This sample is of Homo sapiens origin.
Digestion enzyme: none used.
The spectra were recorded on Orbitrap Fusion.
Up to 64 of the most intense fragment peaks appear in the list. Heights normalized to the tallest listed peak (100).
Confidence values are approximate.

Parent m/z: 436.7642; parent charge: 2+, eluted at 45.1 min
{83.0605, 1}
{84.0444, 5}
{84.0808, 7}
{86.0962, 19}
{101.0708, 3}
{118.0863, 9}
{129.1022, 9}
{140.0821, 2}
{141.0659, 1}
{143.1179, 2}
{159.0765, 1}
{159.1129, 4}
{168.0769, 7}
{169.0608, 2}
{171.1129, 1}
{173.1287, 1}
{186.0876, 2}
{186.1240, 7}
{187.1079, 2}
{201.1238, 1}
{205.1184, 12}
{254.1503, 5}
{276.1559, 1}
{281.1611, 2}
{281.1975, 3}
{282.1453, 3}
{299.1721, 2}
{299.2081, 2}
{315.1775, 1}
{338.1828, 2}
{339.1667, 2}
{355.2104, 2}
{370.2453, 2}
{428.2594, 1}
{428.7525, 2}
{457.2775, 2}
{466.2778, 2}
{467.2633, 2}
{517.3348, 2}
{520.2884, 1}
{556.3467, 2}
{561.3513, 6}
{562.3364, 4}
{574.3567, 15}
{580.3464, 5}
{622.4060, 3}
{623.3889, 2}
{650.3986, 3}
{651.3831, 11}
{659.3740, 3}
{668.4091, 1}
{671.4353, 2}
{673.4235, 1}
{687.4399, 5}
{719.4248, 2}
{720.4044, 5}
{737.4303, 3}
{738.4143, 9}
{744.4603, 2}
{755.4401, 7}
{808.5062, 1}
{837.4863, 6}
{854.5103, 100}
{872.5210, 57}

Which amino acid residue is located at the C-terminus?
Residue: valine (V).

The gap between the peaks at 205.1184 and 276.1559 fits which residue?
Subtraction gives 71.0375, which matches the residue mass of alanine (A) (71.0371).

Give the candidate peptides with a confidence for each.
QGIGKLASV
Probability: 99%
Lower-ranked matches: none

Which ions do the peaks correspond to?
mz,ion
84.0444,imm(Q-NH3)
84.0808,imm(K-NH3)
86.0962,imm(L/I)
101.0708,a1
118.0863,y1
168.0769,b2-H2O
169.0608,b2-NH3
186.0876,b2
187.1079,y2-H2O
205.1184,y2
276.1559,y3
281.1611,b3-H2O
282.1453,b3-NH3
299.1721,b3
299.2081,int(IGK)
338.1828,b4-H2O
339.1667,b4-NH3
370.2453,int(GKLA)
466.2778,b5-H2O
467.2633,b5-NH3
517.3348,y5
556.3467,y6-H2O
574.3567,y6
580.3464,b6-NH3
650.3986,b7-H2O
651.3831,b7-NH3
668.4091,b7
687.4399,y7
737.4303,b8-H2O
738.4143,b8-NH3
744.4603,y8
755.4401,b8
872.5210,prec

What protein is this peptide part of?
Large ribosomal subunit protein P2 (RPLP2, P05387), residues 57 to 65.

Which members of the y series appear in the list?
y1, y2, y3, y5, y6, y7 and y8.

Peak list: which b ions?
b2, b3, b7 and b8.